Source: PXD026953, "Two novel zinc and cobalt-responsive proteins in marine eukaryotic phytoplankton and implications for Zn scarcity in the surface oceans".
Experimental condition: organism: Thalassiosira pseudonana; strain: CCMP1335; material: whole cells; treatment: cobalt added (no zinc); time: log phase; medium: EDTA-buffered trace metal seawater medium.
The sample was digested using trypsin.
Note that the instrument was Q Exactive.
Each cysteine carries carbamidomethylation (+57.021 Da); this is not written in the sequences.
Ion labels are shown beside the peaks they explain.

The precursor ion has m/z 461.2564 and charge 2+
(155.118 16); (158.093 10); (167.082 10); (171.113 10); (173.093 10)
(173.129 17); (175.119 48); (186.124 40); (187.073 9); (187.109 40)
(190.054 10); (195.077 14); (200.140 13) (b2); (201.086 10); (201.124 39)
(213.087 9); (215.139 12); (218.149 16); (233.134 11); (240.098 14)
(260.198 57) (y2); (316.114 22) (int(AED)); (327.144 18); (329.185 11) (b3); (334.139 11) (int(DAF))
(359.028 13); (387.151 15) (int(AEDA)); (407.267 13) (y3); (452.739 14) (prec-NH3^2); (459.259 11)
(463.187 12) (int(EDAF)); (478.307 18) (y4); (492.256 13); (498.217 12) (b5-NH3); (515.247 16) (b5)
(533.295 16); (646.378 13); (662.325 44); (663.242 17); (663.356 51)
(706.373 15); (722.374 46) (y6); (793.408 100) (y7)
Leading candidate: KAEDAFLK [99%]
Modifications: none
Elemental formula: C42H68N10O13
Calculated mass: 920.4967 Da
Share of listed intensity explained: 39%
Backbone bonds with an ion: 6 of 7
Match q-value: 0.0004
Measured neutral mass: 920.498 Da
Order not shown by the fragments: L7-K8